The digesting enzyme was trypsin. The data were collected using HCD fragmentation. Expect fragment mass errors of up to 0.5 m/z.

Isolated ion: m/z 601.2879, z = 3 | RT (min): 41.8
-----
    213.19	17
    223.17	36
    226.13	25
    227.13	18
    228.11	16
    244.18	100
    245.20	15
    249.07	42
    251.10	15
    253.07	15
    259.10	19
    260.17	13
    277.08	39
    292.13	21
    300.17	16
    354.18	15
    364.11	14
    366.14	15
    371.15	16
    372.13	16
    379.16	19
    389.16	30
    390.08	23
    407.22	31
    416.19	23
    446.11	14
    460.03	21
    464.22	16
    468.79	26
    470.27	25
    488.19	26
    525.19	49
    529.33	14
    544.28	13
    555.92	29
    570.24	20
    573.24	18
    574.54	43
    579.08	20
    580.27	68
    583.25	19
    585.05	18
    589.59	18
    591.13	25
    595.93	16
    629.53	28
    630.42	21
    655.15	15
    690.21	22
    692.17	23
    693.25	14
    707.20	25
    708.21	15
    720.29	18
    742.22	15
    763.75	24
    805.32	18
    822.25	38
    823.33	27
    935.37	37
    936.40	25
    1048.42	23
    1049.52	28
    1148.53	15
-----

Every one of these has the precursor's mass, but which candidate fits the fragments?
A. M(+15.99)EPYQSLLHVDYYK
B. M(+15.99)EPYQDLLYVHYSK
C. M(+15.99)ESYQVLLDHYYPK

Best fit: C
Count the b and y ions that match: 3 for A, 2 for B and 15 for C.

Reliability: almost certain
Peak annotations:
  226.13 y_2-H2O
  244.18 y_2
  249.07 a_2
  259.10 b_2-H2O
  277.08 b_2
  354.18 y_5(2+)
  364.11 b_3
  389.16 y_3-H2O
  407.22 y_3
  525.19 y_8(2+)
  570.24 y_4
  574.54 y_9(2+)
  655.15 b_5
  707.20 y_5
  708.21 y_5 13C
  720.29 y_11(2+)
  763.75 y_12(2+)
  805.32 y_6-NH3
  822.25 y_6
  935.37 y_7
  936.40 y_7 13C
  1048.42 y_8